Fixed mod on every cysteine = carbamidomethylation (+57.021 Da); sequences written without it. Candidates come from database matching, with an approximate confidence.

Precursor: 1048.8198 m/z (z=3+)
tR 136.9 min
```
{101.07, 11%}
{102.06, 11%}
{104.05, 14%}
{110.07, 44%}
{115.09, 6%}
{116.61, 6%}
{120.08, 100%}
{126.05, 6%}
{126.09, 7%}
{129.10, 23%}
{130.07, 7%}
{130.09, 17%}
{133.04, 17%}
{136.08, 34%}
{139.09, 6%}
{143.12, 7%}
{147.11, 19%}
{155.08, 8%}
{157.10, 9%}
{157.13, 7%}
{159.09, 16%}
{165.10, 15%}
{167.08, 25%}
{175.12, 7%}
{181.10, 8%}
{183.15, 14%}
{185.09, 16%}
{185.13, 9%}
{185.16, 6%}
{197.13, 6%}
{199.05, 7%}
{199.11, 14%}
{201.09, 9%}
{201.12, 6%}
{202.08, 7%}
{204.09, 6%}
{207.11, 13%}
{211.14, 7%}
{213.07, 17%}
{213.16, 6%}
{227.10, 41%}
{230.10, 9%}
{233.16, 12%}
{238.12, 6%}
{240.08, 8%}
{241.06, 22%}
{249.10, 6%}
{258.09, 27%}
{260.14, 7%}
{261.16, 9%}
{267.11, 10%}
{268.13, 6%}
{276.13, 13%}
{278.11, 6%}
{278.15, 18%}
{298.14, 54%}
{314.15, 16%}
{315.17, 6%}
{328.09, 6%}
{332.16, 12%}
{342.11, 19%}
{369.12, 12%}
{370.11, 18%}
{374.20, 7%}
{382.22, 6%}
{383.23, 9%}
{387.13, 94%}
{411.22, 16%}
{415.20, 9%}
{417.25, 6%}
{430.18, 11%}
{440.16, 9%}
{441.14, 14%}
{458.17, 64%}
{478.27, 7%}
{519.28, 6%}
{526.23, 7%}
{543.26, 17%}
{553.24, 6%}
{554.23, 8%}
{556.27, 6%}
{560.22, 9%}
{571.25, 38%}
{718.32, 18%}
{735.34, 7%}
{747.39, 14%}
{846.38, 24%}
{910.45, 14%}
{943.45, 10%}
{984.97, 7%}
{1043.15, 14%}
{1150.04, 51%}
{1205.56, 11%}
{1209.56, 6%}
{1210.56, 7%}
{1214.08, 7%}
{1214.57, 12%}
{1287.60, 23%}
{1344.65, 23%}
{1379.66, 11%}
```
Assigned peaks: 120.08 -> imm(F), 387.13 -> b3+, 458.17 -> b4+, 298.14 -> PEA internal, 1150.04 -> y21++, 110.07 -> imm(H), 227.10 -> PE internal, 571.25 -> b5+, 136.08 -> imm(Y), 258.09 -> b2+, 167.08 -> PS-H2O internal, 846.38 -> b7+, 129.10 -> y1-H2O+, 1287.60 -> y23++, 147.11 -> y1+, 278.15 -> y2+, 718.32 -> b6+, 130.09 -> y1-NH3+, 543.26 -> a5+, 133.04 -> a1+, 411.22 -> PEAL internal, 314.15 -> PSF-H2O internal, 185.09 -> PS internal, 1043.15 -> precursor-NH3+++, 199.11 -> PE-CO internal, 104.05 -> imm(M), 276.13 -> FQ internal, 369.12 -> b3-H2O+, 1214.57 -> y22++ 13C, 332.16 -> PSF internal, 233.16 -> LF-CO internal, 1205.56 -> y22-NH3++, 430.18 -> a4+, 102.06 -> imm(E), 101.07 -> imm(Q), 1379.66 -> y12+, 943.45 -> y8+, 267.11 -> HE internal, 201.09 -> EA internal, 440.16 -> b4-H2O+, 261.16 -> LF internal, 157.10 -> PS-CO internal, 185.13 -> AL internal, 230.10 -> a2+, 240.08 -> b2-H2O+, 1214.08 -> y22++, 260.14 -> y2-H2O+, 157.13 -> AL-CO internal, 1210.56 -> y10+ 13C, 202.08 -> NS internal, 478.27 -> y4+, 1209.56 -> y10+, 249.10 -> HE-H2O internal, 201.12 -> SI internal, 315.17 -> NSI internal, 553.24 -> b5-H2O+, 278.11 -> YN internal
First choice: CPEALFQPSFLGMESAGIHESTYNSIMK [high, 90%]
Modifications: only the fixed ones
Elemental formula: C138H210N34O44S3
Theoretical neutral mass: 3143.4402 Da
Share of listed intensity explained: 73%
Bonds covered: 12 of 27
Order taken from the database: C1-P2, P8-A16, G17-I18, H19-E20, S21-N24, S25-I26

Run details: The sample material stems from Brugia malayi. Experimental condition: material: microfilariae; time: microfilariae; treatment: PNGase F deglycosylation in 18O water; extract: total tryptic peptides (no enrichment). Peptides were generated by digestion with trypsin. Run on Q Exactive, fragmented with HCD.